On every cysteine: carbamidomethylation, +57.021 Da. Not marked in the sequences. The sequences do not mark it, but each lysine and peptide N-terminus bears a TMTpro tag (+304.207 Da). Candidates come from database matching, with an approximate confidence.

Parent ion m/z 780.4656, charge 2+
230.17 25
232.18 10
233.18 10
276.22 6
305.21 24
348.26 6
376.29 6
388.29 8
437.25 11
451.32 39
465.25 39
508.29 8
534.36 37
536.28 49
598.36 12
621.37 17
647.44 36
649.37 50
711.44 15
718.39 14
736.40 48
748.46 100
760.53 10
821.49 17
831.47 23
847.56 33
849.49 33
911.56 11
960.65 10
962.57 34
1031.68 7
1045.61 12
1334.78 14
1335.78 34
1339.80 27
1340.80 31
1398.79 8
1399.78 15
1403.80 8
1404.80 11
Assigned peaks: 305.21 is tag ion, 437.25 is a1, 451.32 is y1, 465.25 is b1, 508.29 is a2, 534.36 is y2-CH4SO, 536.28 is b2, 598.36 is y2, 621.37 is a3, 647.44 is y3-CH4SO, 649.37 is b3, 711.44 is y3, 718.39 is b4-H2O, 736.40 is b4, 748.46 is parent-CH4SO++, 760.53 is y4-CH4SO, 821.49 is a5, 831.47 is b5-H2O, 847.56 is y5-CH4SO, 849.49 is b5, 911.56 is y5, 960.65 is y6-CH4SO, 962.57 is b6, 1031.68 is y7-CH4SO, 1045.61 is b7-CH4SO
Possible sequences:
1) CAISILM(+15.99)K, 0.99
Modified residues: oxidation on M7; Error: +6.1 ppm; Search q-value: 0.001; Precursor neutral mass: 1558.917 Da; Cleavage: one end was not made by the enzyme; Residues the ladder does not order: none

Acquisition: In terms of species, the sample is from Homo sapiens. Recorded for this sample: material: cells; health: childhood B cell precursor acute lymphoblastic leukemia; extract: soluble protein after heat treatment; fraction: 56. enzyme=trypsin. The mass spectrometer used was Q Exactive HF, with HCD as the fragmentation method.